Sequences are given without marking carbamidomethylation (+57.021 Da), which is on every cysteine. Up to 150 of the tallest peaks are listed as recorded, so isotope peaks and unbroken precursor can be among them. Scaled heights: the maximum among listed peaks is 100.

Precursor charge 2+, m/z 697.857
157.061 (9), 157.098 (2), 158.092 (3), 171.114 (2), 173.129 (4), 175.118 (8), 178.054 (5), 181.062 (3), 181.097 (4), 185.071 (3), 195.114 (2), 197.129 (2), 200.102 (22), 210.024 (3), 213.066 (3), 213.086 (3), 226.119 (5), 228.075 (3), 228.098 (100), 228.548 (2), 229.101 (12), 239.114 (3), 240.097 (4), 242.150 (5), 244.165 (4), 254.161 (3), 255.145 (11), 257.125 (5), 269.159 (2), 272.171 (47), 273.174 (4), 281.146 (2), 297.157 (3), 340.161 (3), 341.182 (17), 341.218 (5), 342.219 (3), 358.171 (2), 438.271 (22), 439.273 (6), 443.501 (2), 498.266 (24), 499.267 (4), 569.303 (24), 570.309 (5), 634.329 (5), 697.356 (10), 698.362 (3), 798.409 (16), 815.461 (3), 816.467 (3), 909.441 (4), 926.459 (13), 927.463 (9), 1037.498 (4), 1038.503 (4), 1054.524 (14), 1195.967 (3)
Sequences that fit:
* (fo)-GAALQQTQAPEPR, fairly high
PTMs: formylation on the N-terminus
Elemental formula: C58H95N19O21
Monoisotopic mass: 1393.6950 Da
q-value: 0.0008
Taxon: Mus musculus
Order not fixed by the main ion series: G1-A2, T7-Q8, P10-E11
What each peak is:
ion	m/z
b2	157.061
y1-NH3	158.092
y1	175.118
a3	200.102
b3	228.098
b3 iso1	229.101
internal LQ	242.150
y2-H2O	254.161
y2-NH3	255.145
internal QQ	257.125
y2	272.171
y2 iso1	273.174
internal QAP	297.157
internal QQT-H2O	340.161
b4	341.182
internal QQT	358.171
y4	498.266
y4 iso1	499.267
y5	569.303
y5 iso1	570.309
y7	798.409
y8-NH3	909.441
y8	926.459
y8 iso1	927.463
y9-NH3	1037.498
y9-NH3 iso1	1038.503
y9	1054.524

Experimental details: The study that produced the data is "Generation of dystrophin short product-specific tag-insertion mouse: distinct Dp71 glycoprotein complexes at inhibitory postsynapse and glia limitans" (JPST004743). Species sampled: Mus musculus. Protease used: trypsin. Recorded with HCD fragmentation (instrument: Q Exactive).